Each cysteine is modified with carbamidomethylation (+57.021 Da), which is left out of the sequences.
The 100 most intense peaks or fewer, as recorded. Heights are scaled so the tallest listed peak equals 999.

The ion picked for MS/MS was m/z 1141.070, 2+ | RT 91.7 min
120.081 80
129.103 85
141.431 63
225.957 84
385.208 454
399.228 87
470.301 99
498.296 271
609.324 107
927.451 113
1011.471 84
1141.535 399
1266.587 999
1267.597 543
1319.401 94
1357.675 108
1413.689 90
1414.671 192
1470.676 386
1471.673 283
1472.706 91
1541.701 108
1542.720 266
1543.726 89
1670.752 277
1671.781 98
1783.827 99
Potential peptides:
* LGVDIIEAGFPASSEADFESVK | high, 90%
Molecular formula: C102H157N23O36 | Calculated monoisotopic mass: 2280.1162 Da | Explained intensity: 71% | Protein: 2-isopropylmalate synthase (IPMS2, A0A3Q7HIX0) | Protein positions: 153-174 | Precursor neutral mass: 2280.125 Da
Peaks accounted for: y12 = 1266.587; y12 13C = 1267.597; b4 = 385.208; y14 = 1470.676; y14 13C = 1471.673; y16 = 1670.752; b5 = 498.296; b14 = 1357.675; y15 = 1541.701; y5 = 609.324; a5 = 470.301; y17 = 1783.827; y1-H2O = 129.103; y9 = 1011.471; immonium F = 120.081

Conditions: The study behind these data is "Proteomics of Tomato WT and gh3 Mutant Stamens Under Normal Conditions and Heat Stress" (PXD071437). The sample was sourced from Solanum lycopersicum. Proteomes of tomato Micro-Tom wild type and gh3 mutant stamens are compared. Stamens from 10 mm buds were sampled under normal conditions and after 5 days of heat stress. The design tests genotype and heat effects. Sample conditions: strain: Micro-Tom; material: stamens from 10 mm floral buds. Proteins were cut into peptides with trypsin. Instrument used: Q Exactive.